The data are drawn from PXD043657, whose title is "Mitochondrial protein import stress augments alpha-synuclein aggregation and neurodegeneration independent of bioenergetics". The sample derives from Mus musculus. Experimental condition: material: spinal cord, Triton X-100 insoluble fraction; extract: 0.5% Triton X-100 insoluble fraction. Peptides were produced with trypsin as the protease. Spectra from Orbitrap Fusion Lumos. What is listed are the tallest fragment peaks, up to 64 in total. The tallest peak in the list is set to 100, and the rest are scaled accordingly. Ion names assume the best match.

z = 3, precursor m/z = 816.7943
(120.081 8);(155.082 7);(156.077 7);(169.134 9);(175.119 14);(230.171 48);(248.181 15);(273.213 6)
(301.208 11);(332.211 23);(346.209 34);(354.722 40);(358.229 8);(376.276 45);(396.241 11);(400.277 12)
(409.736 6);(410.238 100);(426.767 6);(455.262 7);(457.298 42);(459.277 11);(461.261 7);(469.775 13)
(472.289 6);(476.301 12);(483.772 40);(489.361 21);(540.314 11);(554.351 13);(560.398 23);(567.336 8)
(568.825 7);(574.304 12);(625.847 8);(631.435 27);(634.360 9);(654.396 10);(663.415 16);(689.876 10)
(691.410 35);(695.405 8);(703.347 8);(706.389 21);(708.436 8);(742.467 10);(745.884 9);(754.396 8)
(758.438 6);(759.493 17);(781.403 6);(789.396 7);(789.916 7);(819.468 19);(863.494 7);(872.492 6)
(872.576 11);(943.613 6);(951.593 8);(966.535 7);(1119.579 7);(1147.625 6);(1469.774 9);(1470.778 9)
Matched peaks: 175.119: y(1); 472.289: y(4); 706.389: y(6); 1119.579: y(10); 1469.774: y(14); 358.229: b(1); 459.277: b(2); 567.336: b(9)²⁺; 455.262: y(4)-NH3; 695.405: b(4)-NH3; 396.241: b(5)-H2O²⁺; 863.494: b(6)-NH3; 120.081: immonium F; 230.171: intact tag; 1470.778: y(14) M+1
Putative IDs:
  [+229.1629]-QTPRPAVPGPVGQLDFSPVTR (90%)
Modified residues: a TMT 6/10/11-plex tag on the N-terminus | Chemical formula: C107[13C]4H179N30[15N]O31 | Cleavages seen: 8 of 20 | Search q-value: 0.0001 | From protein: Ankyrin-2 (Ank2, Q8C8R3) | Position in protein: 3196-3216 | Species: Mus musculus | Measured neutral mass: 2447.361 Da | Order taken from the database: P3-V7, P8-G9, P10-V11, G12-D15, F16-S17, P18-T20
Probably mixed in: [+229.1629]-AVGPHQFLGNQEAIQAAIK[+229.1629], charge 3, m/z 817.47; its peaks: 376.276: y(1); 400.277: b(2); 457.298: b(3); 489.361: y(2); 554.351: b(4); 560.398: y(3); 631.435: y(4); 691.410: b(5); 759.493: y(5); 819.468: b(6); 872.576: y(6); 943.613: y(7); 966.535: b(7)